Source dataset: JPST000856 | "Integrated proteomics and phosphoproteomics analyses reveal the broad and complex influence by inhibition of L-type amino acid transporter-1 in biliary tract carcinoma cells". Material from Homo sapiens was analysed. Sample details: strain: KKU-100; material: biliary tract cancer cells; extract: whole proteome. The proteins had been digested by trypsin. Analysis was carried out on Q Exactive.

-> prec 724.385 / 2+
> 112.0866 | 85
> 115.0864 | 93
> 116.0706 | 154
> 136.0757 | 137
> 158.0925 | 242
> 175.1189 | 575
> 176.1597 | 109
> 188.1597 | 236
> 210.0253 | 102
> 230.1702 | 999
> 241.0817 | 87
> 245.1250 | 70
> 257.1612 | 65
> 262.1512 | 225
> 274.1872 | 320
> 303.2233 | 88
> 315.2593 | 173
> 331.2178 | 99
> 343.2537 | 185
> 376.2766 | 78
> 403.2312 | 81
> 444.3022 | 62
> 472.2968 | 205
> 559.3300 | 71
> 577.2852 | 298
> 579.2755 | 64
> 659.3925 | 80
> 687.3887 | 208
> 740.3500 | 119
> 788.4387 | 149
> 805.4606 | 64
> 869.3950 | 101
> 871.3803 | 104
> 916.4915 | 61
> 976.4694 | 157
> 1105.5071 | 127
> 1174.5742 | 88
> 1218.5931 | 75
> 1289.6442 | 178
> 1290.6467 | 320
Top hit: (tmt)-IESQTQEEVR (high, 99%)
Elemental formula: C57[13C]4H103N16[15N]O23 | Backbone bonds with an ion: 9 of 9 | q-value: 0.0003 | Measured neutral mass: 1446.755 Da
Assignments:
> 112.0866 | 85 (immonium R-17)
> 115.0864 | 93 (unknown)
> 116.0706 | 154 (unknown)
> 136.0757 | 137 (unknown)
> 158.0925 | 242 (y1-17)
> 175.1189 | 575 (y1)
> 176.1597 | 109 (unknown)
> 188.1597 | 236 (unknown)
> 210.0253 | 102 (unknown)
> 230.1702 | 999 (tag ion)
> 241.0817 | 87 (unknown)
> 245.1250 | 70 (unknown)
> 257.1612 | 65 (y2-17)
> 262.1512 | 225 (unknown)
> 274.1872 | 320 (y2)
> 303.2233 | 88 (unknown)
> 315.2593 | 173 (a1)
> 331.2178 | 99 (unknown)
> 343.2537 | 185 (b1)
> 376.2766 | 78 (unknown)
> 403.2312 | 81 (y3)
> 444.3022 | 62 (a2)
> 472.2968 | 205 (b2)
> 559.3300 | 71 (b3)
> 577.2852 | 298 (unknown)
> 579.2755 | 64 (unknown)
> 659.3925 | 80 (a4)
> 687.3887 | 208 (b4)
> 740.3500 | 119 (unknown)
> 788.4387 | 149 (b5)
> 805.4606 | 64 (unknown)
> 869.3950 | 101 (unknown)
> 871.3803 | 104 (unknown)
> 916.4915 | 61 (b6)
> 976.4694 | 157 (y8)
> 1105.5071 | 127 (y9)
> 1174.5742 | 88 (b8)
> 1218.5931 | 75 (unknown)
> 1289.6442 | 178 (unknown)
> 1290.6467 | 320 (unknown)
Likely interfering peptide: (tmt)-TMDYETSESR, charge 2, m/z 724.33; its peaks: y2 262.15, b3 577.29, y5 579.28, b4 740.35, b5 869.40, y7 871.38